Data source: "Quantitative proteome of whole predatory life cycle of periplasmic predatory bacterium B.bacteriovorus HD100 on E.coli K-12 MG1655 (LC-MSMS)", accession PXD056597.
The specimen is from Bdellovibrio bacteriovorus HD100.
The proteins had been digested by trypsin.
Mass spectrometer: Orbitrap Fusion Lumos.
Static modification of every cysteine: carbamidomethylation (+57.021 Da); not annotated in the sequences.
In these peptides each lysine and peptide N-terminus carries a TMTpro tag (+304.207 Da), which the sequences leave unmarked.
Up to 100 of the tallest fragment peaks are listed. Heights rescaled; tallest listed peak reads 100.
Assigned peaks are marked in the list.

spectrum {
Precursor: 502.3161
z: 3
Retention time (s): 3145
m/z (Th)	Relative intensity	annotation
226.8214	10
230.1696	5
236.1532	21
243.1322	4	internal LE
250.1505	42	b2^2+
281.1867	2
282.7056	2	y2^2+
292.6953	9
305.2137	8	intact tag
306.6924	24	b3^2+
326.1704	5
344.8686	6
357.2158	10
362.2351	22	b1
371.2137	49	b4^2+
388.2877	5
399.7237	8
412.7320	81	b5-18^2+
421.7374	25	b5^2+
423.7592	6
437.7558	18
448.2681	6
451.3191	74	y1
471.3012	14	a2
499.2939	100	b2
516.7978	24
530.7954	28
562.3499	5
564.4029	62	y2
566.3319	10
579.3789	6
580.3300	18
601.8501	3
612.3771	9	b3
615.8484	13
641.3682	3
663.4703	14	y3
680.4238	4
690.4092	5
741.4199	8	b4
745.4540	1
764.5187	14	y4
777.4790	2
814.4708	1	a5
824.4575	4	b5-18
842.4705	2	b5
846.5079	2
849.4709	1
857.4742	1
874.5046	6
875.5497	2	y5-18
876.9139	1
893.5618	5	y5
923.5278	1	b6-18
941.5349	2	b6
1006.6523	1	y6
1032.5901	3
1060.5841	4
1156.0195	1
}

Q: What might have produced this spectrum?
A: GHLETVIK
Confidence: very high
Likely interfering peptide: RVEGQWVAPTQK (4+, m/z 502.55): 579.3789: y2 | 680.4238: y3 | 777.4790: y4 | 874.5046: b5 | 1060.5841: b6